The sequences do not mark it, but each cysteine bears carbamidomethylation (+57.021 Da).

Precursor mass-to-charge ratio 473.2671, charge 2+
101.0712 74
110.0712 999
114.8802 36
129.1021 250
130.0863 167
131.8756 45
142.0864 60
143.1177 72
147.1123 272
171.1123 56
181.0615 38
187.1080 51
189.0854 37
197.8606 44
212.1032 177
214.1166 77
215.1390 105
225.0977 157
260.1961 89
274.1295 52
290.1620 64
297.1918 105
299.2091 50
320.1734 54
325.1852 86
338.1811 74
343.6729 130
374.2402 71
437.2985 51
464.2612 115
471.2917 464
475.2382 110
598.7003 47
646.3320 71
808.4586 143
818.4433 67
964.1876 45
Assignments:
  110.07 imm. H
  129.10 y1-H2O
  130.09 y1-NH3
  143.12 int. GL-CO
  147.11 y1
  171.11 int. GL
  212.10 int. PGG
  225.10 b2
  260.20 y2
  299.21 y3-H2O
  320.17 b3-H2O
  325.19 int. PGGL
  338.18 b3
  343.67 b7^2
  374.24 y4
  464.26 p-H2O^2
  471.29 y5
  475.24 b4
  808.46 y8
Possible peptides:
* HSLHPGGLK	very strong
Modifications: none; Monoisotopic mass: 944.5192 Da; Precursor mass error: +0.5 ppm; Bonds covered: 7 of 8; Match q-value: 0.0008; Precursor neutral mass: 944.520 Da; Order not shown by the fragments: none

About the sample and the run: The protease used was trypsin. Instrument = Q Exactive; fragmentation = HCD.